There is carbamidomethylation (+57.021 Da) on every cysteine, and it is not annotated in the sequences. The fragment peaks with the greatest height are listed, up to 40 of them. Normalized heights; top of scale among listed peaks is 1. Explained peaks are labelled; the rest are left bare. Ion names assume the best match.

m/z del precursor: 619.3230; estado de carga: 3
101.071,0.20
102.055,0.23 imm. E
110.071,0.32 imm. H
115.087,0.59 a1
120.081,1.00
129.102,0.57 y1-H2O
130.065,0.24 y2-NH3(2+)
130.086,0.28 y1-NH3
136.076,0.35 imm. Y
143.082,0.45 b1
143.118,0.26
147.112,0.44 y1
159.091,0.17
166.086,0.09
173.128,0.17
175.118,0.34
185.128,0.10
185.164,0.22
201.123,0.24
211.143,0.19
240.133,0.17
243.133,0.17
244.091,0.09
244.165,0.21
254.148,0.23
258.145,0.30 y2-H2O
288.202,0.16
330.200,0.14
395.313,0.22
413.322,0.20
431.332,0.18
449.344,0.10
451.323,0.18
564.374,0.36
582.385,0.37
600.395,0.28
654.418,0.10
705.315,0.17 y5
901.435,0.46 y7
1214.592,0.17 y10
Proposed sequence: [Carbamyl]-VLGSLEALEPVHYEEK
Chance of being right: 0.90
Modifications: carbamylation on the N-terminus
Monoisotopic mass: 1854.9363 Da
Mass error: +5.8 ppm
Matched intensity: 43%
Bond coverage: 5 of 15
Source protein: Amine oxidase [flavin-containing] B (MAOB, P27338)
Position in protein: 371-386
Residues whose order the peaks leave open: L2-E6, A7-E9, P10-V11, H12-E15

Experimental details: The sample was obtained from Homo sapiens. Sample details: material: liver tissue; method: LC-MS/MS, Q Exactive HF. enzyme=trypsin. Tandem mass spectra were obtained by HCD.